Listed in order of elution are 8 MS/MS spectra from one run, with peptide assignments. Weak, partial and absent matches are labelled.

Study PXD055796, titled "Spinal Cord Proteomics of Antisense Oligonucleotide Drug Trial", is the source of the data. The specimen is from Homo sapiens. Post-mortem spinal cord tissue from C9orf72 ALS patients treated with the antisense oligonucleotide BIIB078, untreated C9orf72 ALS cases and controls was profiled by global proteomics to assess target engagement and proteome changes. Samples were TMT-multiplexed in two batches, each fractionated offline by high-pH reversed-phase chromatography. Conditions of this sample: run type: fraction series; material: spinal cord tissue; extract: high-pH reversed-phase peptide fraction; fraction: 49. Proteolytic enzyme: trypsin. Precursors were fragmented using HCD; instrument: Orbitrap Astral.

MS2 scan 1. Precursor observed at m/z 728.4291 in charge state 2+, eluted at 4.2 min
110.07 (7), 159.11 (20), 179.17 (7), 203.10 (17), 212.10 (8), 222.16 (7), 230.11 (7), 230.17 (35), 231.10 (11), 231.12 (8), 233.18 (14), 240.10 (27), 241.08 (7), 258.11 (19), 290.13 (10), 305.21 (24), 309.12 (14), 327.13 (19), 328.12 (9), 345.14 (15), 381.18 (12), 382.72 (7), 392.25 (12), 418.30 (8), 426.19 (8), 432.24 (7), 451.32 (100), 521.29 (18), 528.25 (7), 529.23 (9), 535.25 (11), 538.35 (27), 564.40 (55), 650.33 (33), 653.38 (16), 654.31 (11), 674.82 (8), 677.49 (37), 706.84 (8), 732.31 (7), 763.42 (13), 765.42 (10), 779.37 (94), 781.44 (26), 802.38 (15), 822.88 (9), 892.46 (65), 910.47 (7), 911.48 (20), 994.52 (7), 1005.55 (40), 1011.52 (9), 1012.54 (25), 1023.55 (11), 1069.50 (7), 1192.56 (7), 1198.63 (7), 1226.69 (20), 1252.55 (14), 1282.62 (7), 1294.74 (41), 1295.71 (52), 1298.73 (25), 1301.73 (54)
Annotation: 305.21 [intact tag]; 392.25 [b1]; 451.32 [y1]; 521.29 [b2]; 564.40 [y2]; 650.33 [b3]; 677.49 [y3]; 779.37 [b4]; 892.46 [b5]; 1005.55 [b6]
Best candidate: (+304.21)-SEEEIIK(+304.21) - confident
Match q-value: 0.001 | Measured neutral mass: 1454.844 Da

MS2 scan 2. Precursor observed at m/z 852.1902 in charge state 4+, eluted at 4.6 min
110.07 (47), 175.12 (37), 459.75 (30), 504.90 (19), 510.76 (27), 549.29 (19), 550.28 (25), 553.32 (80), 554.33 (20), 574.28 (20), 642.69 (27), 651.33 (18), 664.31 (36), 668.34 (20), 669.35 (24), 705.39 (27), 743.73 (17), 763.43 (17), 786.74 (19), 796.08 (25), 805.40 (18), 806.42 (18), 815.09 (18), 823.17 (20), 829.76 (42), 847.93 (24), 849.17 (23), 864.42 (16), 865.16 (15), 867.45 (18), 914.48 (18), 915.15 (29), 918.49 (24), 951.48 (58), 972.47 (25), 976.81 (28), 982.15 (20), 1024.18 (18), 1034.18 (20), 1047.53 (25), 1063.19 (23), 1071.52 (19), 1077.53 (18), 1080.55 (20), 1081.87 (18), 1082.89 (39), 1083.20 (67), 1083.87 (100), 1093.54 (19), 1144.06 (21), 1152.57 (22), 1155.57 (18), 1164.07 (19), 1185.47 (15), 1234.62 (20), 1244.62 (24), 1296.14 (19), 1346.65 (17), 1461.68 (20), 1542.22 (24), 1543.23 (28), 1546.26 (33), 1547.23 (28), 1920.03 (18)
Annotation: 110.07 [immonium H]; 175.12 [y1]; 459.75 [y7++]; 510.76 [b6++]; 549.29 [b2]; 550.28 [b7-H2O++]; 553.32 [y4]; 651.33 [y5-NH3]; 664.31 [b3]; 668.34 [y5]; 669.35 [y5 13C]; 805.40 [y6]; 864.42 [b5]; 918.49 [y7]; 1047.53 [y8]; 1234.62 [b16-H2O++]; 1461.68 [y12-H2O]
Best candidate: (+304.21)-EDDSIRPFK(+304.21)VETSDEEIHDLHQR at M+2 - fairly confident
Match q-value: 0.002 | Measured neutral mass: 3404.732 Da (M+2 peak)

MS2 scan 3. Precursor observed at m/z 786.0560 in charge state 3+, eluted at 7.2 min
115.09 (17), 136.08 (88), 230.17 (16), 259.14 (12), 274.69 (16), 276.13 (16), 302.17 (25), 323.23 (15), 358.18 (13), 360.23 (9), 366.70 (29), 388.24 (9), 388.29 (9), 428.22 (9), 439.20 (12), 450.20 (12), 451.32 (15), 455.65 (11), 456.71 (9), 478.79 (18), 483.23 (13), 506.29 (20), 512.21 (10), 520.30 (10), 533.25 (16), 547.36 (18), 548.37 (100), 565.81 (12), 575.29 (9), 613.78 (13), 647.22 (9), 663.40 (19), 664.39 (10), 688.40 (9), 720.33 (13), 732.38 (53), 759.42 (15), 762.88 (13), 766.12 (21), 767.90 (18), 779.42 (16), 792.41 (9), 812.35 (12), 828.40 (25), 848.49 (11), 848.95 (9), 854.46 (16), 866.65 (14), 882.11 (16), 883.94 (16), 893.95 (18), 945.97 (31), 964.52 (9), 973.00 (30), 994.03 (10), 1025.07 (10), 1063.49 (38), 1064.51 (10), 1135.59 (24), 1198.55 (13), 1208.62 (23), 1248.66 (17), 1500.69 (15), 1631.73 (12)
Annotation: 136.08 [immonium Y]; 274.69 [y2++]; 451.32 [y1]; 483.23 [YRY internal]; 506.29 [b2]; 548.37 [y2]; 663.40 [y3]; 732.38 [b4]; 1063.49 [b7]
Best candidate: (+304.21)-SNPETDDYRYFDPK(+304.21) at M+1 - tentative
Measured neutral mass: 2355.146 Da (M+1 peak)

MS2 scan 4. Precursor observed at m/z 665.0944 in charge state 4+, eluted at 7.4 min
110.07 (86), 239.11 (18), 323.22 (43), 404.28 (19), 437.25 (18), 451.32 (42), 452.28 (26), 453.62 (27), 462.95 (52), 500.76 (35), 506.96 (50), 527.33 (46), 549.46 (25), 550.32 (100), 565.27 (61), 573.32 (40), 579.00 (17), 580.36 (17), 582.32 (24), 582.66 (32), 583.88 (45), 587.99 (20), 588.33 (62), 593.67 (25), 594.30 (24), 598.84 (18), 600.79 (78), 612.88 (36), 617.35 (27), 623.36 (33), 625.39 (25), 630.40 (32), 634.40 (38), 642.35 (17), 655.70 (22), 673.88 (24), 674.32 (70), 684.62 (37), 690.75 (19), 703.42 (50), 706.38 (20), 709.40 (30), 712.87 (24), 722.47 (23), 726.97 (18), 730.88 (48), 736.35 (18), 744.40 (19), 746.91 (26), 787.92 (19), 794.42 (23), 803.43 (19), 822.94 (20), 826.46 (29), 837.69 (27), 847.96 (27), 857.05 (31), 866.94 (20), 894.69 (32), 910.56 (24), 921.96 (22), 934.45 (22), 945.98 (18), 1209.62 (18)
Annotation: 110.07 [immonium H]; 404.28 [b1]; 451.32 [y1]; 500.76 [b7++]; 565.27 [b8++]; 580.36 [y2]; 600.79 [b9++]; 674.32 [b10++]; 709.40 [y3]; 730.88 [b11++]; 921.96 [b15-H2O++]
Best candidate: (+304.21)-VEGTDGHEAFLLTEGSEEK(+304.21) at M+1 - confident
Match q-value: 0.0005 | Measured neutral mass: 2656.348 Da (M+1 peak)

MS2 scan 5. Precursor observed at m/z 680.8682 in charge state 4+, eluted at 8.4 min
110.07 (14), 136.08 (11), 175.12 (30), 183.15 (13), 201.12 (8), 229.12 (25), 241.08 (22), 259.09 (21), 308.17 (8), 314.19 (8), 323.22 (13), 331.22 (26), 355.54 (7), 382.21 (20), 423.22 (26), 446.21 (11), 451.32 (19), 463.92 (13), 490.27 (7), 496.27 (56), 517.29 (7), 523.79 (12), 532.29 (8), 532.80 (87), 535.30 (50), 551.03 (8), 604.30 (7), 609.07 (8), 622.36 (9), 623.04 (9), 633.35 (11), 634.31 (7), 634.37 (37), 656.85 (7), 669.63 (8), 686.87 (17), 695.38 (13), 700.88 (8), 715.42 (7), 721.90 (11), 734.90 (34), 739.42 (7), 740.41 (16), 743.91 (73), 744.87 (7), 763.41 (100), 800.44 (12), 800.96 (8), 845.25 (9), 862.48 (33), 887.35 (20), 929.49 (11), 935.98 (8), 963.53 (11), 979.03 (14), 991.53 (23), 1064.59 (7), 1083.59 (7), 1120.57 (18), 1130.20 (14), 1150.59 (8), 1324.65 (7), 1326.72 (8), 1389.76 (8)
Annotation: 110.07 [immonium H]; 175.12 [y1]; 201.12 [EV-CO internal]; 229.12 [EV internal]; 241.08 [EE-H2O internal]; 259.09 [EE internal]; 308.17 [HGI internal]; 314.19 [y2-NH3]; 331.22 [y2]; 355.54 [y9+++]; 423.22 [PPID internal]; 463.92 [y12+++]; 496.27 [y13+++]; 517.29 [b2-H2O]; 523.79 [y9-H2O++]; 532.80 [y9++]; 535.30 [b2]; 634.37 [b3]; 686.87 [y12-NH3++]; 695.38 [y12++]; 734.90 [y13-H2O++]; 739.42 [y6-H2O]; 740.41 [y6-NH3]; 743.91 [y13++]; 763.41 [b4]; 800.44 [y14++]; 862.48 [b5]; 929.49 [y16++]; 963.53 [a6]; 979.03 [y17++]; 991.53 [b6]; 1064.59 [y9]; 1120.57 [b7]; 1389.76 [y12]
Best candidate: (+304.21)-TEVEVEELPPIDHGIPITDRR at M+1 - confident
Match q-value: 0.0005 | Measured neutral mass: 2719.444 Da (M+1 peak)

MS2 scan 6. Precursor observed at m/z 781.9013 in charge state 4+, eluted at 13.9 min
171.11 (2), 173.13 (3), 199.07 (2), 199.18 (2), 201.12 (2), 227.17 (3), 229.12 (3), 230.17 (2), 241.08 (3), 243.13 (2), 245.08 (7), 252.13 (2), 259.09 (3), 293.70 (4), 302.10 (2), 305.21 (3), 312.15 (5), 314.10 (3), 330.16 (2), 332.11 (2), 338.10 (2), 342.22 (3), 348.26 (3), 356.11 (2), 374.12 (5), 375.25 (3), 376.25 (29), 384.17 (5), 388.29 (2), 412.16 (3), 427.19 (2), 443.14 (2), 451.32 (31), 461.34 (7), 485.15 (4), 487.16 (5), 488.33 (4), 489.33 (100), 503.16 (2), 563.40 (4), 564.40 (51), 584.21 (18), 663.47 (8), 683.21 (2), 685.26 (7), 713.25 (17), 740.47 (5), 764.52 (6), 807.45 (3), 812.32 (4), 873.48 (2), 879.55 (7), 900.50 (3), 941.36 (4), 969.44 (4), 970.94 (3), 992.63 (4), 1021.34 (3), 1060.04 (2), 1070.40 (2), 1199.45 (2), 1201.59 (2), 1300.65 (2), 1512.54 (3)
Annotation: 173.13 [SI-CO internal]; 199.18 [IL-CO internal]; 201.12 [SI internal]; 227.17 [IL internal]; 229.12 [EV internal]; 241.08 [EE-H2O internal]; 245.08 [DE internal]; 252.13 [PPG internal]; 259.09 [EE internal]; 302.10 [GDE internal]; 305.21 [intact tag]; 312.15 [ESI-H2O internal]; 314.10 [DES-H2O internal]; 330.16 [ESI internal]; 332.11 [DES internal]; 348.26 [a1]; 356.11 [EED-H2O internal]; 374.12 [EED internal]; 376.25 [b1]; 412.16 [PPGC(+57.02) internal]; 451.32 [y1]; 461.34 [a2]; 487.16 [PGC(+57.02)GD internal]; 489.33 [b2]; 503.16 [EEED internal]; 564.40 [y2]; 584.21 [PPGC(+57.02)GD internal]; 663.47 [y3]; 740.47 [b5]; 764.52 [y4]; 879.55 [y5]; 900.50 [b6]; 992.63 [y6]; 1201.59 [b9]; 1300.65 [b10]
Best candidate: (+304.21)-AIPPGC(+57.02)GDEVEEEDESILDTVIK(+304.21) at M+1 - confident
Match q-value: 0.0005 | Measured neutral mass: 3123.576 Da (M+1 peak)

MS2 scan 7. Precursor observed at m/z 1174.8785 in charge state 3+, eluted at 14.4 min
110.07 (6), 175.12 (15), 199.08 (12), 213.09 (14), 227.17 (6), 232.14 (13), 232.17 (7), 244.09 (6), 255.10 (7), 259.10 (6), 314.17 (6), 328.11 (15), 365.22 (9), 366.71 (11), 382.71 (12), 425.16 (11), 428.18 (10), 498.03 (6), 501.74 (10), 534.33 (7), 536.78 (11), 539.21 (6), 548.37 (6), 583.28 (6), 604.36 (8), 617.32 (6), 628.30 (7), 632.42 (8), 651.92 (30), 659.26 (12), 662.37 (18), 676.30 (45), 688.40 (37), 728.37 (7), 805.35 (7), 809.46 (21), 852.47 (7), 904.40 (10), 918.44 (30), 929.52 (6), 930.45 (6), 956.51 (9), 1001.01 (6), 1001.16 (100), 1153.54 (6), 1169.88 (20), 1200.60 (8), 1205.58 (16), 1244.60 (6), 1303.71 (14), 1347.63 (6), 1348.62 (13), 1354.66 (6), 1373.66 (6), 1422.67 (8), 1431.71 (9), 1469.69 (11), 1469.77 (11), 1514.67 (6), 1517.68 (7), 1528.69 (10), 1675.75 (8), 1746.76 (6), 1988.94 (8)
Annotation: 175.12 [y1]; 232.14 [y2]; 328.11 [DPD internal]; 534.33 [b2]; 539.21 [FFDE internal]; 662.37 [b3]; 676.30 [y6]; 805.35 [y7]; 809.46 [b4]; 918.44 [y8]; 956.51 [b5]; 1200.60 [b7]; 1205.58 [y11]; 1347.63 [b8]; 1348.62 [b8 13C]; 1354.66 [b9-CH4SO]; 1469.69 [b10-CH4SO]; 1988.94 [y18]
Best candidate: (+304.21)-TQQFFDEM(+15.99)ADPDLLEESSSLLEPSEMGR at M+1 - fairly confident
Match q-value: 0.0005 | Measured neutral mass: 3521.614 Da (M+1 peak)

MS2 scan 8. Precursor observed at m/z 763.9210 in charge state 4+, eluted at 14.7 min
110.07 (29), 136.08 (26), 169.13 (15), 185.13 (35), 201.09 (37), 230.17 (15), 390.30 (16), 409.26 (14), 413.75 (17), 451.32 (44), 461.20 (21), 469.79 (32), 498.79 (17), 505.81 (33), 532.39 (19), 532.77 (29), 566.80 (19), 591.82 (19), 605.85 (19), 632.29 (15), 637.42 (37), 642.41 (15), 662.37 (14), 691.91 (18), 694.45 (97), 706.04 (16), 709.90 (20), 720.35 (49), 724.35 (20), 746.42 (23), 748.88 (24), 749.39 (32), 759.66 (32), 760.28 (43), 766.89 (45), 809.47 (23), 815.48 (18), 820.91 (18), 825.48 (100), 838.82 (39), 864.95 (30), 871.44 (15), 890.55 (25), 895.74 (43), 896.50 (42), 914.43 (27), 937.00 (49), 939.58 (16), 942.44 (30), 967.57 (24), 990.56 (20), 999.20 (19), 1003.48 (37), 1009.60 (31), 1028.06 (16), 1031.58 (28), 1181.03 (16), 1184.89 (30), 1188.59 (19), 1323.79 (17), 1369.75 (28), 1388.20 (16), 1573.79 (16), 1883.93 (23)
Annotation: 110.07 [immonium H]; 136.08 [immonium Y]; 390.30 [a1]; 451.32 [y1]; 637.42 [y3]; 694.45 [b3]; 766.89 [y12++]; 809.47 [y5]; 825.48 [b4]; 864.95 [y14++]; 896.50 [y6]; 1009.60 [b6]
Best candidate: (+304.21)-LLYMLAEALPVSHGAHFSGDVSK(+304.21) at M+2 - fairly confident
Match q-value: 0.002 | Measured neutral mass: 3051.655 Da (M+2 peak)